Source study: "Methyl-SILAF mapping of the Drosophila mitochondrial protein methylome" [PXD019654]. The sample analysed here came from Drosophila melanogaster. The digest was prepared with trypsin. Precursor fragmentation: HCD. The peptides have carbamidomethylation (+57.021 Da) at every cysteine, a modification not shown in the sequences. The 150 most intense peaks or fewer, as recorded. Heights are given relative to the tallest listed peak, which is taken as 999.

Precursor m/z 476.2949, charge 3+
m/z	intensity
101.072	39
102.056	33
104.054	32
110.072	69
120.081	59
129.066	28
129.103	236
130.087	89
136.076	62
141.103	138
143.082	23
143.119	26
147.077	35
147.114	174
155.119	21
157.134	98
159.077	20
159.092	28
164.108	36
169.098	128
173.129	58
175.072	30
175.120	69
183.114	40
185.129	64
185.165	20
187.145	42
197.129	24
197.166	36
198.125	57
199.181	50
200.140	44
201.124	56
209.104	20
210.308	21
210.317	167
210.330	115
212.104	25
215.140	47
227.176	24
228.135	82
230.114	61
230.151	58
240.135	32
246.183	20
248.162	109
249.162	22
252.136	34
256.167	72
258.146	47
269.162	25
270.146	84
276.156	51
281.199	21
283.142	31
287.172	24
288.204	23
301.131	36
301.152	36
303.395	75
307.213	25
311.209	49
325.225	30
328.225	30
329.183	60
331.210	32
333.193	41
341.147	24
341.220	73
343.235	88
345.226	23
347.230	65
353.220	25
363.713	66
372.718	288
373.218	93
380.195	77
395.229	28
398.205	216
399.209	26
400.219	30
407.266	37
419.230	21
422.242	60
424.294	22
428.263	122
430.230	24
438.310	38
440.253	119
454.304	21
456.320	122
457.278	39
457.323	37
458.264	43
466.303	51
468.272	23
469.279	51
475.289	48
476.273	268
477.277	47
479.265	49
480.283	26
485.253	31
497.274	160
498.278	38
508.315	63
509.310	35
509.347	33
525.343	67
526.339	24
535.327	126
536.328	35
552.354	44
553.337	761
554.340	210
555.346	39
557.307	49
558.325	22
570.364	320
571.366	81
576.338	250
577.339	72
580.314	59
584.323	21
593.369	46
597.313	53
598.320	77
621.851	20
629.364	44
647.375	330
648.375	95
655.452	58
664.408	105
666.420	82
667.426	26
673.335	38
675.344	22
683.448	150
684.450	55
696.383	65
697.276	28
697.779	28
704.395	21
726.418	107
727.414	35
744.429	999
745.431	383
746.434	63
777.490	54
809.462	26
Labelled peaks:
147.114  y1 +K
248.162  y2 +T
347.230  y3 +V
576.338  y5 +TQ
647.375  y6 +A
744.429  y7 +P
372.718  y7²⁺
230.151  b2 +KT
343.235  b3 +L
456.320  b4 +L
570.364  b5 +N
683.448  b6 +I
129.103  y1-H2O
130.087  y1-NH3
457.278  y4-H2O
458.264  y4-NH3
558.325  y5-H2O
629.364  y6-H2O
726.418  y7-H2O
363.713  y7-H2O²⁺
325.225  b3-H2O
438.310  b4-H2O
552.354  b5-H2O
553.337  b5-NH3
666.420  b6-NH3
655.452  a6
141.103  int PA-CO
169.098  int PA
173.129  int VT-CO
183.114  int VT-H2O
187.145  int TL-CO
197.129  int TL-H2O
199.181  int LL-CO
200.140  int LN-CO
201.124  int VT
212.104  int TQ-H2O
215.140  int TL
227.176  int LL
228.135  int LN
230.114  int TQ
252.136  int PAT-H2O
270.146  int PAT
283.142  int ATQ-H2O
301.152  int ATQ
328.225  int TLL
329.183  int TQV
341.220  int LLN
398.205  int PATQ
400.219  int ATQV
430.230  int TQVT
454.304  int LLNI
497.274  int PATQV
598.320  int PATQVT
101.072  Imm-Q
373.218  y7²⁺+i
399.209  int PATQ+i
457.323  b4+i
498.278  int PATQV+i
554.340  b5-NH3+i
555.346  b5-NH3+2i
571.366  b5+i
577.339  y5+i
648.375  y6+i
667.426  b6-NH3+i
684.450  b6+i
745.431  y7+i
746.434  y7+2i
Top candidate: KTLLNIPATQVTK (0.99)
Precursor mass error: +5.1 ppm
Explained intensity: 66%
Backbone bonds with an ion: 10 of 12
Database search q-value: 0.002
Protein: Mitochondrial-processing peptidase subunit beta (UQCR-C1, Q9VFF0)
Species: Drosophila melanogaster
Measured neutral mass: 1425.863 Da
Cleavage: one end was not made by the enzyme